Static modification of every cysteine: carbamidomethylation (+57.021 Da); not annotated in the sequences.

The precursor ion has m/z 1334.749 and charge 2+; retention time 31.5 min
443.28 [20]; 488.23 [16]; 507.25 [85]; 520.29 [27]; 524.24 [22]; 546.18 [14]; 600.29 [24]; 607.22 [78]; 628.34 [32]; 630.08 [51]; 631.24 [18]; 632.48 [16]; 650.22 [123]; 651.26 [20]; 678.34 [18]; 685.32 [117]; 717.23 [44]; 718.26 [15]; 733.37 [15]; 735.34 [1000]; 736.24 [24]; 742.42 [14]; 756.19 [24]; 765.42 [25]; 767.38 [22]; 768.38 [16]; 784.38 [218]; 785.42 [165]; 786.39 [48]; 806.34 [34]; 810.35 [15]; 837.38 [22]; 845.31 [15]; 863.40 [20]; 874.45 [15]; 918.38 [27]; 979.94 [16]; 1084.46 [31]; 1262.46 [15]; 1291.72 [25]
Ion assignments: 520.29 (y4), 607.22 (b5), 717.23 (b6-H2O), 735.34 (b6), 736.24 (b6 isotope), 806.34 (b7)
Top hit: WLPLPKAM[Oxidation]AWLAICVIVIGLMTR (outside chance) or WLPLPKAMAWLAICVIVIGLM[Oxidation]TR (outside chance)
Positional isomers that this scan does not fully resolve.
Observed mass: 2667.483 Da

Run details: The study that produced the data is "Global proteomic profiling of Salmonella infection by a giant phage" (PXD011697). Derived from Salmonella phage SPN3US. The study asks whether mass spectrometry can characterise the proteome of the giant Salmonella phage SPN3US during liquid infection of Salmonella Typhimurium. Cultures were infected with phage or mock-infected with buffer and sampled at several time points after infection. Whole-cell proteins were separated by SDS-PAGE and each lane was cut into slices for LC-MS/MS. The sample: material: cells; medium: M9CA medium with glucose. Digestion was done with trypsin. Instrument: Orbitrap Fusion Lumos. Fragment m/z values are accurate only to about 0.5.